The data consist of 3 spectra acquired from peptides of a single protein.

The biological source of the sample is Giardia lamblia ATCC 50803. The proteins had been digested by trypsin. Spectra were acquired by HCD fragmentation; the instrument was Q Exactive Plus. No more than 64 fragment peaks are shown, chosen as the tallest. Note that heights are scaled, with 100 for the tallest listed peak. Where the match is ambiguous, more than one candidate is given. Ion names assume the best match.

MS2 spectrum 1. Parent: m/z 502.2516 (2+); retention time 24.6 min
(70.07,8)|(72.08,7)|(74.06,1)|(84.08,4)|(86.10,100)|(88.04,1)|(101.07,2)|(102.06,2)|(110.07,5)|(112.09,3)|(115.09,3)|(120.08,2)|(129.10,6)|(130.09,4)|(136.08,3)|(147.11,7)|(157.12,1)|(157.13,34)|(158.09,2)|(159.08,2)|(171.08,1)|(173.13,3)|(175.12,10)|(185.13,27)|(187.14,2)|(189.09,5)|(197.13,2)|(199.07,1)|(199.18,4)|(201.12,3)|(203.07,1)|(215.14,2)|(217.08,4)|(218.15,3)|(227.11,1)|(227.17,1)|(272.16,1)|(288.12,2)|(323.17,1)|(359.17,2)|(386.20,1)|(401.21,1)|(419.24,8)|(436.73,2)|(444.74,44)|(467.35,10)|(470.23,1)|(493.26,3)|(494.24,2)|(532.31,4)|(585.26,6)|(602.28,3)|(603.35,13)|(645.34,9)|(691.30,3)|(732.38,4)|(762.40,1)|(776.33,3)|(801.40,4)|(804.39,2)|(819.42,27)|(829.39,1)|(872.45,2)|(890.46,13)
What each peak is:
175.12 y1
419.24 y3
645.34 y5
323.17 y5²⁺
444.74 y7²⁺
203.07 b2
359.17 b3
585.26 b5
829.39 b7
158.09 y1-NH3
88.04 a1
470.23 int SRPE
70.07 Imm-P
102.06 Imm-E
112.09 Imm-R-NH3
120.08 Imm-F
Top candidate: DSRPEPFR - 0.90

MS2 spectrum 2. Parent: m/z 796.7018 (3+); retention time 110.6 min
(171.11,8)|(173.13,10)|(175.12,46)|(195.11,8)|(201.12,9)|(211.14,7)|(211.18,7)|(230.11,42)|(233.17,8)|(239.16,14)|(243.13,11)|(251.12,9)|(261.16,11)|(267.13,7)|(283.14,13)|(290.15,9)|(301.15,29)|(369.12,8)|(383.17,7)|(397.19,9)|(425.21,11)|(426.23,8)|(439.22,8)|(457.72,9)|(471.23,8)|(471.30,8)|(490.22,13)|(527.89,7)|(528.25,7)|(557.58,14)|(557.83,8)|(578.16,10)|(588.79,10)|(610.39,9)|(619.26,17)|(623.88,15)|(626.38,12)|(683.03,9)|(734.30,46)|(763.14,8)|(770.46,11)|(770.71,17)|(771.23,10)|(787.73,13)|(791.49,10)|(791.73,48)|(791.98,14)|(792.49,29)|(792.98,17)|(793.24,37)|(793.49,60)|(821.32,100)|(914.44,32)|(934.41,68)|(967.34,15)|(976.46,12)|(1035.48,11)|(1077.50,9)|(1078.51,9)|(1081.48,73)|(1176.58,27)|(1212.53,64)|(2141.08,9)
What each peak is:
175.12 y1
290.15 y2
490.22 y4
619.26 y5
734.30 y6
821.32 y7
934.41 y8
1081.48 y9
1212.53 y10
230.11 b2
301.15 b3
914.44 b10
1077.50 b11
1176.58 b12
1035.48 y19-H2O²⁺
283.14 b3-H2O
171.11 int IG
173.13 int LS-CO
201.12 int LS
211.14 int PI
233.17 int FL-CO
261.16 int FL
426.23 int PIGSA
1078.51 b11 M+1
Top candidate: TQAPIGSAMGYVMFLSDEEADR - 0.99

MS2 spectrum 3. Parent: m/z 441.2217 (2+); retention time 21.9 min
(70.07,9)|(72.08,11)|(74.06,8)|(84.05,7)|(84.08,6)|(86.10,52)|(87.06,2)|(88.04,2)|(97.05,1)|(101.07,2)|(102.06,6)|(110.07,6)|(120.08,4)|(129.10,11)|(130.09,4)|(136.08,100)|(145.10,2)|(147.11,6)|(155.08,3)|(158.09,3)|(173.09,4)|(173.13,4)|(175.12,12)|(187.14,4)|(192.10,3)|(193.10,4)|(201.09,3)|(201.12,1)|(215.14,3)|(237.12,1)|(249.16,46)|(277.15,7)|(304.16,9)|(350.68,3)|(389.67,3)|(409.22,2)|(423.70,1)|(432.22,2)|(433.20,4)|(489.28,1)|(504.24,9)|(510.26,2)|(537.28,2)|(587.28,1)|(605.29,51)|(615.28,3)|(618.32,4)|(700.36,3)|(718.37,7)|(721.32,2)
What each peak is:
175.12 y1
304.16 y2
433.20 y3
504.24 y4
605.29 y5
718.37 y6
277.15 b2
158.09 y1-NH3
587.28 y5-H2O
700.36 y6-H2O
350.68 y6-H2O²⁺
249.16 a2
432.22 precursor-H2O²⁺
145.10 int TA-CO
155.08 int TA-H2O
173.09 int TA
187.14 int LT-CO
201.09 int AE
215.14 int LT
74.06 Imm-T
84.05 Imm-E-H2O
86.10 Imm-L/I
102.06 Imm-E
136.08 Imm-Y
Top candidate: YLTAEER - 0.99

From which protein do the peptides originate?
Polyadenylate-binding protein (GL50803_005942, A8BKJ8, Giardia intestinalis).

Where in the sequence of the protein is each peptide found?
TQAPIGSAMGYVMFLSDEEADR (152-173), YLTAEER (193-199), DSRPEPFR (251-258).

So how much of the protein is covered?
That is 37 of 442 residues, so 8%.